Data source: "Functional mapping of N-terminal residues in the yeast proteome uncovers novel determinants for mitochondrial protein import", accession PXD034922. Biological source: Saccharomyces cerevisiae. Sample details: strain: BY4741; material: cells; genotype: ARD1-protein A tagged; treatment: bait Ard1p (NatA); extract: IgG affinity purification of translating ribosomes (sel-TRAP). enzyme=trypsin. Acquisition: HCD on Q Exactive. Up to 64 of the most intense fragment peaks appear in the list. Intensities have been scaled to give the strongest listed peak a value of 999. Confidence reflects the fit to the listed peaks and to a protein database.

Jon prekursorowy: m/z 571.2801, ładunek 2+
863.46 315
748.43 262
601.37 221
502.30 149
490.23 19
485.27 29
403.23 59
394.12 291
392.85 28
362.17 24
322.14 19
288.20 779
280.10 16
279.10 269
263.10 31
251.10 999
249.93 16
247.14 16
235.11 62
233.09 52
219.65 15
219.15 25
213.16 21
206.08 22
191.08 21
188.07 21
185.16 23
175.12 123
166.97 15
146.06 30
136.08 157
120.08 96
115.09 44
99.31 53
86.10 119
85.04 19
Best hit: DYDFVVDLR
Confidence: high, 99%
Formula: C52H76N12O17
Calculated mass: 1140.5451 Da
Precursor error: +0.4 ppm
Explained intensity: 90%
Cleavages seen: 7 of 8
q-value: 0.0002
Source protein: U3 small nucleolar RNA-associated protein 22 (UTP22, P53254)
Order taken from the database: D1-Y2
Assignments: a2 251.10; y2 288.20; y7 863.46; b3 394.12; b2 279.10; y6 748.43; y5 601.37; imm Y 136.08; y4 502.30; y1 175.12; imm L/I 86.10; imm F 120.08; DF-CO internal 235.11; y3 403.23; DF internal 263.10; y4-NH3 485.27; FV-CO internal 219.15; DFV internal 362.17; FV internal 247.14